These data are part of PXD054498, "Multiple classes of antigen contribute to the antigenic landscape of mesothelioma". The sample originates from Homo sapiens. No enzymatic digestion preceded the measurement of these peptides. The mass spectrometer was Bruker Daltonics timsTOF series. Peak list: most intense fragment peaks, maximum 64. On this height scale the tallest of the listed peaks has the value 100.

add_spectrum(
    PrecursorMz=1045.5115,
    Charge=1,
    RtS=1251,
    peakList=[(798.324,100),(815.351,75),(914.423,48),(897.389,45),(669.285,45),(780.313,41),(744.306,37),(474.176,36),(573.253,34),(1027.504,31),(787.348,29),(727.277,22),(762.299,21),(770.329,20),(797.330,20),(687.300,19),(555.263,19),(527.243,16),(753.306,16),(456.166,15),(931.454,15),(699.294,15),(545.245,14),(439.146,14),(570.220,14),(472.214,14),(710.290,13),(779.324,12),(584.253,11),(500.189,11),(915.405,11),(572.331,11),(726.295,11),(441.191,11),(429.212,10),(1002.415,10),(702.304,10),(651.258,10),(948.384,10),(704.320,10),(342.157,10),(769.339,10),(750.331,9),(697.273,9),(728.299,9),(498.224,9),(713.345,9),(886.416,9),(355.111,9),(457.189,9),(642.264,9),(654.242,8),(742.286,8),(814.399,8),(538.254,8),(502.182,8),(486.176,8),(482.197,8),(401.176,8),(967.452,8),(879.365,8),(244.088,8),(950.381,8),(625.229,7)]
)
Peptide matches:
1) TEQDVNGAVL (0.99)
Modifications: none
Calculated mass: 1044.5088 Da
Error: -4.3 ppm
Bonds covered: 6 of 9
Protein: Sterile alpha motif domain-containing protein 9 (SAMD9, Q5K651)
Protein positions: 37-46
Organism: Homo sapiens
Stretches of unproven order: T1-D4
Fragment ions: 798.324: b8-NH3, 815.351: b8, 914.423: b9, 897.389: b9-NH3, 669.285: b6-H2O, 744.306: b7, 474.176: b4, 573.253: b5, 1027.504: precursor-H2O, 787.348: a8, 727.277: b7-NH3, 797.330: b8-H2O, 687.300: b6, 555.263: b5-H2O, 572.331: y6, 726.295: b7-H2O, 886.416: a9, 244.088: internal QD